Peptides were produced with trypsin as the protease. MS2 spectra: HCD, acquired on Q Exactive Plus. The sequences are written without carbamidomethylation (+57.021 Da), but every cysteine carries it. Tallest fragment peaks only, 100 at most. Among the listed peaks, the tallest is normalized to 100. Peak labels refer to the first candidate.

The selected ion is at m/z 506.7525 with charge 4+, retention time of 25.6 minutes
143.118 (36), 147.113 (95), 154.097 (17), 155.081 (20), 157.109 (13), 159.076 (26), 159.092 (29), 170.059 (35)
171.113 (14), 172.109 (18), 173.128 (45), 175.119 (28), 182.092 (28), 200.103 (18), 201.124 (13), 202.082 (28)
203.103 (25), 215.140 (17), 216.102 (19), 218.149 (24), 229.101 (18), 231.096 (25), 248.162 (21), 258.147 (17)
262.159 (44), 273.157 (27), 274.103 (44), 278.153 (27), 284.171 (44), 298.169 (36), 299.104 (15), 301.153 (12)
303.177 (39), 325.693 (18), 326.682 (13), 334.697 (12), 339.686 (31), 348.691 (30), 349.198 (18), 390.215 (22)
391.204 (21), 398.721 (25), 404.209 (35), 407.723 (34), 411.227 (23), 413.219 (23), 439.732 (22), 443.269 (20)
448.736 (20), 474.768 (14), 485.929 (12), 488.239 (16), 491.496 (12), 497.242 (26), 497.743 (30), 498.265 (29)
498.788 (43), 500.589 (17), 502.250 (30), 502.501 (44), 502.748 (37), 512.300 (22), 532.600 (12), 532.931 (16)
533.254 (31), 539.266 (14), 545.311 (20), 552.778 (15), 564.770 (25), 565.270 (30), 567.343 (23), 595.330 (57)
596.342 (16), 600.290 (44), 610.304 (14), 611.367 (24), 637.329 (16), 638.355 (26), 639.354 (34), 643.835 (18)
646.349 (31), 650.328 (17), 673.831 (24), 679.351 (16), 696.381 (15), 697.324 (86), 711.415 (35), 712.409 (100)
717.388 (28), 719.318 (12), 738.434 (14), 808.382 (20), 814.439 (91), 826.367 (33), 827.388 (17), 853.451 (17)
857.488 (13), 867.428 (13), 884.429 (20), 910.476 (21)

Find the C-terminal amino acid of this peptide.
Lysine [K].

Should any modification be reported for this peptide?
No reportable modification.

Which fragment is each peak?
- 147.113: y1 +K
- 248.162: y2 +T
- 411.227: y3 +Y
- 564.770: y9++
- 600.290: y10++ +A
- 201.124: b2 +TV
- 595.330: b5 +RTH
- 298.169: b5++
- 696.381: b6 +T
- 348.691: b6++
- 413.219: b7++ +E
- 448.736: b8++ +A
- 500.589: b13+++
- 498.265: y8-H2O++
- 679.351: b6-NH3
- 339.686: b6-H2O++
- 808.382: b7-NH3
- 404.209: b7-H2O++
- 439.732: b8-H2O++
- 497.242: b9-H2O++
- 173.128: a2
- 502.250: parent-H2O++++
- 502.501: parent-NH3++++
- 497.743: b9-H2O++ iso1
- 502.748: parent-NH3++++ iso1
- 565.270: y9++ iso1

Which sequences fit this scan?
{"TVRTHTEADGQFRNYTK": 0.99}

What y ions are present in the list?
y1, y2, y3, y9 and y10.